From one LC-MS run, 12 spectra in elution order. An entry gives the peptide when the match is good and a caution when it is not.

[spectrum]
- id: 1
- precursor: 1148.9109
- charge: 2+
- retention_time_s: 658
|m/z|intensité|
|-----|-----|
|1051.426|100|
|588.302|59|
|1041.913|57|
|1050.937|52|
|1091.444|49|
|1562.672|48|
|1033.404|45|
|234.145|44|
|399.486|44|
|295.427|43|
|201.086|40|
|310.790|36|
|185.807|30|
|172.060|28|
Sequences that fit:
  AEEEGGSEEEGS[Phospho]DRS[Phospho]PQESK (40%)
  AEEEGGS[Phospho]EEEGSDRS[Phospho]PQESK (20%)
The site of the modification is ambiguous.
Interpreted peaks (best match): 201.086 [b2]; 234.145 [y2]; 588.302 [y5]

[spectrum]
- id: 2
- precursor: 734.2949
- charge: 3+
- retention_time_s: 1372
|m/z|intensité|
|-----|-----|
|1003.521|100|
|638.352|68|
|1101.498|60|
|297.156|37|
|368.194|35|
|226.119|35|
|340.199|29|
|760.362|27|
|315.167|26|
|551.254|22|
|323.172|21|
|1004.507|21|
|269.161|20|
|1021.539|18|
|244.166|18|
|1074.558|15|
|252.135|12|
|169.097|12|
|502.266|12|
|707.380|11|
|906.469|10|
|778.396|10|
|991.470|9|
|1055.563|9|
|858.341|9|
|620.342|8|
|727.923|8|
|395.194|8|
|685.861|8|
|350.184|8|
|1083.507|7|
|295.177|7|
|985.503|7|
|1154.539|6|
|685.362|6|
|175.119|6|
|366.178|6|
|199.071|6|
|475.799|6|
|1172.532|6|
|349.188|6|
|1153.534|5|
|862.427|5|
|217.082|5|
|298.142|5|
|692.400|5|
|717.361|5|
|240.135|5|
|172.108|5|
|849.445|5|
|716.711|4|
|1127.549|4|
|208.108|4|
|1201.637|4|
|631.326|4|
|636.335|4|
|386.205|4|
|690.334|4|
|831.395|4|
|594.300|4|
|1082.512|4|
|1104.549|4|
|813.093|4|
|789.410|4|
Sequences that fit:
  ESSES[Phospho]TNTT[Phospho]IEDEDTKVR (30%)
  ESS[Phospho]ESTNTT[Phospho]IEDEDTKVR (30%)
  ESSEST[Phospho]NTT[Phospho]IEDEDTKVR (10%)
The site of the modification is ambiguous.
Interpreted peaks (best match): 175.119 [y1]; 199.071 [b2-H2O]; 217.082 [b2]; 594.300 [y10-H3PO4 2+]; 862.427 [y7]; 991.470 [y8]; 1104.549 [y9]

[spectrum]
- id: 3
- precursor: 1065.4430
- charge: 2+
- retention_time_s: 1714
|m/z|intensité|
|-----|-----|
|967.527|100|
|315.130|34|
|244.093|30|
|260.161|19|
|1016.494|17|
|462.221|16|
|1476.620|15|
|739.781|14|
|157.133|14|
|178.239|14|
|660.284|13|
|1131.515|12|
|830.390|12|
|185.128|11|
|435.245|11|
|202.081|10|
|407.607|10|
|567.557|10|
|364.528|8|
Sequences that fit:
  DQALKDDDAETGLT[Phospho]DGEEK (85%)
  DQALKDDDAET[Phospho]GLTDGEEK (5%)
The site of the modification is ambiguous.
Interpreted peaks (best match): 244.093 [b2]; 315.130 [b3]; 462.221 [y4]; 660.284 [y6-H3PO4]; 830.390 [y8-H3PO4]; 1131.515 [y11-H3PO4]; 1476.620 [y14-H3PO4]

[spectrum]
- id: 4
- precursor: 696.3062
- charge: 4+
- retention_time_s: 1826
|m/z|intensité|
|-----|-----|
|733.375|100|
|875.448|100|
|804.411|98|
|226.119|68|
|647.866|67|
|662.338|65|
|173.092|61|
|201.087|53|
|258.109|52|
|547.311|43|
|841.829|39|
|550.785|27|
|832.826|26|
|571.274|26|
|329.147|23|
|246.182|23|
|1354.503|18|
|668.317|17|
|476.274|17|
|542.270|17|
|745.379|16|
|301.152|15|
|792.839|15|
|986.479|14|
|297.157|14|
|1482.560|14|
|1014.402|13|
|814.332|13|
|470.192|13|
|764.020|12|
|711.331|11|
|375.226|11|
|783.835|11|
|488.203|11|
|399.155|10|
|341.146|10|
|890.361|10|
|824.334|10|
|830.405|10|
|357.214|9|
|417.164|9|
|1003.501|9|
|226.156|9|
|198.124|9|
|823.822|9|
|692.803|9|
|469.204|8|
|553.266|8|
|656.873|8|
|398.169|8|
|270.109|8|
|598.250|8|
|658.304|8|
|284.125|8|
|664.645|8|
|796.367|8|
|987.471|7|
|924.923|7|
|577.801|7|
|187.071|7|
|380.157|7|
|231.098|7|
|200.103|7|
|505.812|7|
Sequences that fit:
  AEGAGTEEEGT[Phospho]PKESEPQAAADATEVK (70%)
  AEGAGT[Phospho]EEEGTPKESEPQAAADATEVK (15%)
  AEGAGTEEEGTPKES[Phospho]EPQAAADATEVK (15%)
The site of the modification is ambiguous.
Interpreted peaks (best match): 173.092 [a2]; 187.071 [internal EG]; 198.124 [internal PQ-CO]; 200.103 [internal QA]; 201.087 [b2]; 226.119 [internal PQ]; 226.156 [internal PK]; 231.098 [internal TE]; 246.182 [y2]; 258.109 [b3]; 297.157 [internal PQA]; 301.152 [a4]; 329.147 [b4]; 357.214 [y3-H2O]; 375.226 [y3]; 417.164 [internal GTEE]; 469.204 [b6-H2O]; 476.274 [y4]; 542.270 [y11-NH3 2+]; 547.311 [y5]; 550.785 [y11 2+]; 571.274 [internal PKESE]; 598.250 [b7-H2O]; 662.338 [y6]; 733.375 [y7]; 792.839 [b16-H3PO4 2+]; 804.411 [y8]; 832.826 [b16-H2O 2+]; 841.829 [b16 2+]; 875.448 [y9]; 890.361 [b17 2+]; 986.479 [y10-NH3]; 1003.501 [y10]; 1014.402 [b11-H3PO4]

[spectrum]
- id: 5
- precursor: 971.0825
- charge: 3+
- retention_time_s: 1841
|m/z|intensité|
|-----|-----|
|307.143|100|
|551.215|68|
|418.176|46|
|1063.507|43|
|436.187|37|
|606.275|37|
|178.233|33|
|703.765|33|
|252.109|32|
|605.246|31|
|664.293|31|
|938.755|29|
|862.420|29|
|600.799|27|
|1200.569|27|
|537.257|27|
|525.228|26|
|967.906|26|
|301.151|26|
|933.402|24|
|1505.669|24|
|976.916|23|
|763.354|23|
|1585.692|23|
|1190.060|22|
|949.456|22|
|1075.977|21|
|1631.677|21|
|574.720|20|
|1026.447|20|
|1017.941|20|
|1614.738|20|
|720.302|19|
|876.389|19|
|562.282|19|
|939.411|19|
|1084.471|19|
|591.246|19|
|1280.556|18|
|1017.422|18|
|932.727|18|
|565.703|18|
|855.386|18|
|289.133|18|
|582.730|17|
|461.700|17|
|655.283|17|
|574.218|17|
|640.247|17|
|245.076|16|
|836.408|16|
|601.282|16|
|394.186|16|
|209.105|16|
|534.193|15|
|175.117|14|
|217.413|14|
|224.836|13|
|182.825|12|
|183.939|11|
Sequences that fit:
  NHRES[Phospho]NSNQC[Carbamidomethyl]VYAAHNSVVIDEC[Carbamidomethyl]K (75%)
  NHRESNS[Phospho]NQC[Carbamidomethyl]VYAAHNSVVIDEC[Carbamidomethyl]K (25%)
The site of the modification is ambiguous.
Interpreted peaks (best match): 209.105 [internal AH]; 245.076 [internal DE]; 252.109 [b2]; 289.133 [y2-H2O]; 301.151 [internal NSV]; 307.143 [y2]; 394.186 [internal AAHN]; 418.176 [y3-H2O]; 436.187 [y3]; 525.228 [b9-H3PO4 2+]; 534.193 [y4-NH3]; 537.257 [b4]; 551.215 [y4]; 565.703 [b9-NH3 2+]; 574.218 [b9 2+]; 574.720 [b9 2+ isotope]; 600.799 [y10 2+]; 605.246 [b10-H3PO4 2+]; 606.275 [b5-H3PO4]; 664.293 [y5]; 703.765 [b11 2+]; 763.354 [y6]; 862.420 [y7]; 949.456 [y8]; 1063.507 [y9]; 1200.569 [y10]

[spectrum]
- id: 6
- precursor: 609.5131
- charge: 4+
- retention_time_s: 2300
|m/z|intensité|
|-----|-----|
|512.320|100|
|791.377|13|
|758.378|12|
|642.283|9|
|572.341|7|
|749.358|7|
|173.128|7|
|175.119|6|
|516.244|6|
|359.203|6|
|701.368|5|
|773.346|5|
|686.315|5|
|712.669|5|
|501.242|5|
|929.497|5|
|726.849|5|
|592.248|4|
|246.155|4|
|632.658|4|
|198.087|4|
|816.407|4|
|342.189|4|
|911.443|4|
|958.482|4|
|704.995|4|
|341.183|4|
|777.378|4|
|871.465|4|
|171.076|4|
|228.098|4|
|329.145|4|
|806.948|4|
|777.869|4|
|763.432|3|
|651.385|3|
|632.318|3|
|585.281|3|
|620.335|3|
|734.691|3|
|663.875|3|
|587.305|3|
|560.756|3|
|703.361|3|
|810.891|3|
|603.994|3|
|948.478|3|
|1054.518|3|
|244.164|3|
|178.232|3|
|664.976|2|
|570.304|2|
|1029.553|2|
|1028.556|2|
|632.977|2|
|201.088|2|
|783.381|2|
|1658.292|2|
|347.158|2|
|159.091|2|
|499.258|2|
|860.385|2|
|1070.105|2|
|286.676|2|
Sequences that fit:
  GSAEGS[Phospho]S[Phospho]DEEGKLVIDEPAKEK (20%)
  GS[Phospho]AEGS[Phospho]SDEEGKLVIDEPAKEK (20%)
  GS[Phospho]AEGSS[Phospho]DEEGKLVIDEPAKEK (20%)
The site of the modification is ambiguous.
Interpreted peaks (best match): 198.087 [b3-H2O]; 286.676 [y5 2+]; 342.189 [y6-H2O 2+]; 572.341 [y5]; 663.875 [y12 2+]; 816.407 [y7]; 929.497 [y8]; 1028.556 [y9]; 1029.553 [y9 isotope]

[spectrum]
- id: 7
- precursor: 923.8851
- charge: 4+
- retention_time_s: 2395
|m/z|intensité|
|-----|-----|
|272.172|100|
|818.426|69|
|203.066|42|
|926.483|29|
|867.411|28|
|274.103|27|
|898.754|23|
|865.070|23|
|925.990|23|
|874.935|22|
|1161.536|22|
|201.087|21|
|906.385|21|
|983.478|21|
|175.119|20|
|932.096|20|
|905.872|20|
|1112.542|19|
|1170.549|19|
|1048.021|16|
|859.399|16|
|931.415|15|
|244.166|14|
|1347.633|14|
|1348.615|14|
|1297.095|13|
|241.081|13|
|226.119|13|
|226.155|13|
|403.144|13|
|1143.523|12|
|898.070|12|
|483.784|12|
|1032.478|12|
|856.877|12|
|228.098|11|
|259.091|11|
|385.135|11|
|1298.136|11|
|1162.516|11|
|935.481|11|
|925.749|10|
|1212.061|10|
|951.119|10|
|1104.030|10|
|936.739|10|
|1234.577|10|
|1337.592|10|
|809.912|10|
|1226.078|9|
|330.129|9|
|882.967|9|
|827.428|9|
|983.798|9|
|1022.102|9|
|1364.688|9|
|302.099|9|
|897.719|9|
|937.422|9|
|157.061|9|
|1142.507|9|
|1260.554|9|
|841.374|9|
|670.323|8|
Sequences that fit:
  SDAEEDGVTGS[Phospho]QDEEDSKPKAEEDEILNRS[Phospho]PR (55%)
  SDAEEDGVT[Phospho]GSQDEEDSKPKAEEDEILNRS[Phospho]PR (35%)
The site of the modification is ambiguous.
Interpreted peaks (best match): 175.119 [y1]; 201.087 [internal AE]; 203.066 [b2]; 226.155 [internal KP]; 241.081 [internal EE-H2O]; 259.091 [internal EE]; 272.172 [y2]; 274.103 [b3]; 302.099 [internal EDG]; 330.129 [internal AEE]; 385.135 [b4-H2O]; 403.144 [b4]; 818.426 [y14-H3PO4 2+]; 867.411 [y14 2+]; 925.990 [y16-H3PO4 2+]; 935.481 [y7]; 1048.021 [y18-H3PO4 2+]; 1112.542 [y19-H3PO4 2+]; 1161.536 [y19 2+]; 1162.516 [y9-NH3]

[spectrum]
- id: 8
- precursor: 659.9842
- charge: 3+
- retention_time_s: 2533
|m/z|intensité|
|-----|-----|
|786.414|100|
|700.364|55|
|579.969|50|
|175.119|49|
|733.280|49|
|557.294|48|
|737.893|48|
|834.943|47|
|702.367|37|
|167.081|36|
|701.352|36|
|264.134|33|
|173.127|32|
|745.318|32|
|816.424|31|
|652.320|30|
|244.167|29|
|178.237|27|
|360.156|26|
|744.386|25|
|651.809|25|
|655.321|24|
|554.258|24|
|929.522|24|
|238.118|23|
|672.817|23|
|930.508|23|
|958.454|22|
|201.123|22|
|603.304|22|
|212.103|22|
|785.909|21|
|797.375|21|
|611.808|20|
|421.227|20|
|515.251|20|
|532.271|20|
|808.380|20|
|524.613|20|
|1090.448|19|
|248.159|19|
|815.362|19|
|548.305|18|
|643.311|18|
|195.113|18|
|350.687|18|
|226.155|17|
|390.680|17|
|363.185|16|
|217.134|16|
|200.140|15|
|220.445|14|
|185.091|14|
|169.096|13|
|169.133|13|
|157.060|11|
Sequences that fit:
  LKTS[Phospho]PNEGLSGNPADLER (75%)
  LKT[Phospho]SPNEGLSGNPADLER (15%)
The site of the modification is ambiguous.
Interpreted peaks (best match): 175.119 [y1]; 350.687 [y6 2+]; 515.251 [y4-NH3]; 532.271 [y4]; 554.258 [b10 2+]; 603.304 [y5]; 700.364 [y6]; 797.375 [y7-NH3]; 958.454 [y9]

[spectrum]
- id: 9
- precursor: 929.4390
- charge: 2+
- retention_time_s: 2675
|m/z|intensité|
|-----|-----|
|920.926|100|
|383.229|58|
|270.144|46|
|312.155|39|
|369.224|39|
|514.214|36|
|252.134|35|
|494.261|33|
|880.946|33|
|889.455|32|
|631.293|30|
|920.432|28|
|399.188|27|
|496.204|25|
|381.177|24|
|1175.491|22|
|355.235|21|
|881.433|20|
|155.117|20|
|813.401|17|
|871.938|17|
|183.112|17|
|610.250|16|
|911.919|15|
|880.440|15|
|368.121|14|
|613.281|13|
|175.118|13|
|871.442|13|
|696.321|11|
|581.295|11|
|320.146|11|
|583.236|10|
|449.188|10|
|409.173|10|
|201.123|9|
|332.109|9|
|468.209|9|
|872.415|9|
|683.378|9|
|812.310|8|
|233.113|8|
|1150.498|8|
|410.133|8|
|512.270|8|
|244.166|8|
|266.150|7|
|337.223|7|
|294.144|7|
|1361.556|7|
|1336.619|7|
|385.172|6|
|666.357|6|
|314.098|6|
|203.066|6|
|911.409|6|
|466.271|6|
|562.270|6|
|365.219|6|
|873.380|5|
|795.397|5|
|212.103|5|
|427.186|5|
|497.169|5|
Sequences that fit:
  QLVRGEPNVSY[Phospho]IC[Carbamidomethyl]SR (45%)
  QLVRGEPNVSYIC[Carbamidomethyl]S[Phospho]R (5%)
  QLVRGEPNVS[Phospho]YIC[Carbamidomethyl]SR (5%)
The site of the modification is ambiguous.
Interpreted peaks (best match): 175.118 [y1]; 666.357 [b6-NH3]; 683.378 [b6]; 880.440 [prec-H3PO4 2+]; 920.432 [prec-H2O 2+]; 920.926 [prec-NH3 2+]; 1175.491 [y9]; 1361.556 [y11]

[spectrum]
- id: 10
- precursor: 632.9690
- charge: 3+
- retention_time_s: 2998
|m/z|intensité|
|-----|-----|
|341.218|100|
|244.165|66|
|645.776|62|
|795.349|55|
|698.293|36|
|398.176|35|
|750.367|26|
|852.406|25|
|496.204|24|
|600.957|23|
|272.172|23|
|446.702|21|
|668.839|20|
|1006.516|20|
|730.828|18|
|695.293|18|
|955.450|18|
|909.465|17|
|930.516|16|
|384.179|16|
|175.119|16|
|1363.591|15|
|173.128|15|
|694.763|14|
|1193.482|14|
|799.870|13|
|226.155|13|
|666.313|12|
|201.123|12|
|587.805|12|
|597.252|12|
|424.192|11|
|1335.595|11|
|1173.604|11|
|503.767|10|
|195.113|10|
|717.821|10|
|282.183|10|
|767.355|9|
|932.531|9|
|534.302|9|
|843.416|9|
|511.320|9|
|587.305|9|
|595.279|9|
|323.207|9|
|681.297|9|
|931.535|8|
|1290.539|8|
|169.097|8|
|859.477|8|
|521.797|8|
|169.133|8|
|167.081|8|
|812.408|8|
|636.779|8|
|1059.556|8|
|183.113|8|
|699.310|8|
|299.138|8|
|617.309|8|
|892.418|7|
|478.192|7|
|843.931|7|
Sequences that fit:
  ISVYYNEAT[Phospho]GGKYVPR (99%)
Interpreted peaks: 173.128 [a2]; 175.119 [y1]; 183.113 [b2-H2O]; 201.123 [b2]; 272.172 [y2]; 282.183 [b3-H2O]; 478.192 [internal YNEA]; 534.302 [y4]; 587.305 [y11-H3PO4 2+]; 587.805 [y11-H3PO4 2+ isotope]; 668.839 [y12-H3PO4 2+]; 717.821 [y12 2+]; 750.367 [y13-H3PO4 2+]; 843.416 [y15-H3PO4 2+]; 859.477 [y8-H3PO4]; 930.516 [y9-H3PO4]; 1059.556 [y10-H3PO4]; 1173.604 [y11-H3PO4]; 1335.595 [a12]; 1363.591 [b12]

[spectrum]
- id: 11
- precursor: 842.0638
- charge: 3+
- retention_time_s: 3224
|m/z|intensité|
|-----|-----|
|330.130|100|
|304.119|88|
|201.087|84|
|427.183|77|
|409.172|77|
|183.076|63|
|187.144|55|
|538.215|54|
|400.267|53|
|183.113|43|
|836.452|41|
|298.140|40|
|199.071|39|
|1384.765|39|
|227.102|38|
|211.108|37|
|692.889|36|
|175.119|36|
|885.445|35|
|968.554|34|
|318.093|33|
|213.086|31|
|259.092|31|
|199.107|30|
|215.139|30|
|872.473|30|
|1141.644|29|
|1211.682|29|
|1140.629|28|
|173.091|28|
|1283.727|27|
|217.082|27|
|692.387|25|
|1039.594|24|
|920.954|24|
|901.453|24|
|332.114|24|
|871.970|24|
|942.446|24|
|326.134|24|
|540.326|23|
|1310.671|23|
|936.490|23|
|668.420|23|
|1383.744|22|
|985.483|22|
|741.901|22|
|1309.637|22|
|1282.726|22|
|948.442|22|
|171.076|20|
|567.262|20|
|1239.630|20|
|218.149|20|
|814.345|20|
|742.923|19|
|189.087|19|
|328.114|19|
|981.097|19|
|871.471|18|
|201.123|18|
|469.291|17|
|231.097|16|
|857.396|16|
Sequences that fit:
  [Gln->pyro-Glu]-QVDTEEAGMVTAATASNVKAS[Phospho]PKR (99%)
Interpreted peaks: 175.119 [y1]; 183.113 [a2]; 211.108 [b2]; 298.140 [a3]; 326.134 [b3]; 330.130 [internal EEA]; 400.267 [y3]; 409.172 [b4-H2O]; 427.183 [b4]; 469.291 [y4-H3PO4]; 538.215 [b5-H2O]; 540.326 [y5-H3PO4]; 567.262 [y4]; 668.420 [y6-H3PO4]; 692.387 [y14-H3PO4 2+]; 692.889 [y14-H3PO4 2+ isotope]; 871.471 [y18-H3PO4 2+]; 871.970 [y18-H3PO4 2+ isotope]; 872.473 [y18-H3PO4 2+ 2nd isotope]; 968.554 [y9-H3PO4]; 1039.594 [y10-H3PO4]; 1211.682 [y12-H3PO4]; 1282.726 [y13-H3PO4]; 1283.727 [y13-H3PO4 isotope]

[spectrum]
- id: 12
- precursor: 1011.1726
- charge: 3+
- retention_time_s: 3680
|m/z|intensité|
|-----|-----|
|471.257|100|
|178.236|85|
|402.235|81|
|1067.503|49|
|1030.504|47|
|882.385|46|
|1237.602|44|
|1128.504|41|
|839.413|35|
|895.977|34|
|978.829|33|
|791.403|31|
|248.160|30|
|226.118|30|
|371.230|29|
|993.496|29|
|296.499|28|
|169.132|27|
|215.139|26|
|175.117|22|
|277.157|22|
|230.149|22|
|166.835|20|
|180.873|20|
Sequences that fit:
  LKEGLDISHLQGQEELLSSQEKS[Phospho]PGTK (90%)
Interpreted peaks: 230.149 [y2-H2O]; 248.160 [y2]; 371.230 [b3]; 402.235 [y4]; 471.257 [y5-H3PO4]; 839.413 [b15 2+]; 895.977 [b16 2+]; 1030.504 [y10-H3PO4]; 1128.504 [y10]

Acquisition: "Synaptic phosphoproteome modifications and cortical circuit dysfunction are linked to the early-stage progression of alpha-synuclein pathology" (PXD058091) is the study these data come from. The sample under study is from Mus musculus. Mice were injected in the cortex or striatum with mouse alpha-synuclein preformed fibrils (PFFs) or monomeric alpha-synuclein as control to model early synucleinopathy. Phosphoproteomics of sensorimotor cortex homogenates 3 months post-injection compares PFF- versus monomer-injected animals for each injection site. Cleavage enzyme: trypsin. The peptide ions were fragmented by HCD; the mass spectrometer was Orbitrap Fusion Lumos.